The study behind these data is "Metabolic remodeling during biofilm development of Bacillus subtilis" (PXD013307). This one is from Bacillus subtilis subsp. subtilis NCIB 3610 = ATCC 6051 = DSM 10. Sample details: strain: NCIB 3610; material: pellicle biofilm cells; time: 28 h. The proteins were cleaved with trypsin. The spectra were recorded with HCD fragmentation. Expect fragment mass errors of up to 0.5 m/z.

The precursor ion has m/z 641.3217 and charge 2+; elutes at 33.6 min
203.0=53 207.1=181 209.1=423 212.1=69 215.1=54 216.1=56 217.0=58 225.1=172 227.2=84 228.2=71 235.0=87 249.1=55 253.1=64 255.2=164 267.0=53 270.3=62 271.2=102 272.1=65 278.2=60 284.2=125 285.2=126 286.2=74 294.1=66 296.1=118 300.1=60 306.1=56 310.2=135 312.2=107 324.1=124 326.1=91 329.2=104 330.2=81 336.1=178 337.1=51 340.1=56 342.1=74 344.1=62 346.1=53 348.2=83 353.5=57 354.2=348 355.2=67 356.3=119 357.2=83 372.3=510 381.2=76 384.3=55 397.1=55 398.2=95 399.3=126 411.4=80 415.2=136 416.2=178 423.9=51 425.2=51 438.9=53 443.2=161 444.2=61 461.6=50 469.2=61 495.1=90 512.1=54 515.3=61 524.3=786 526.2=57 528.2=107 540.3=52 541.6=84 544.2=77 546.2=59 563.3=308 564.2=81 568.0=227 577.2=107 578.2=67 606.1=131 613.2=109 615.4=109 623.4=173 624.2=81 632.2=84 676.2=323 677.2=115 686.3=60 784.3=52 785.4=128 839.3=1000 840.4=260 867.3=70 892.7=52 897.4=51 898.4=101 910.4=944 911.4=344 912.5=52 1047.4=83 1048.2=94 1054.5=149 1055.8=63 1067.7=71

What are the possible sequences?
{"FSHAYLFSGPR": "99%"}

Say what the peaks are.
329.2 [y3 +GPR]; 416.2 [y4 +S]; 563.3 [y5 +F]; 676.2 [y6 +L]; 839.3 [y7 +Y]; 910.4 [y8 +A]; 1047.4 [y9 +H]; 524.3 [y9^2]; 568.0 [y10^2 +S]; 235.0 [b2 +FS]; 372.3 [b3 +H]; 443.2 [b4 +A]; 606.1 [b5 +Y]; 255.2 [y2-NH3]; 312.2 [y3-NH3]; 398.2 [y4-H2O]; 546.2 [y5-NH3]; 217.0 [b2-H2O]; 354.2 [b3-H2O]; 425.2 [b4-H2O]; 207.1 [a2]; 344.1 [a3]; 415.2 [a4]; 632.2 [prec-H2O^2]; 355.2 [b3-H2O iso1]; 444.2 [b4 iso1]; 564.2 [y5 iso1]; 677.2 [y6 iso1]; 840.4 [y7 iso1]; 911.4 [y8 iso1]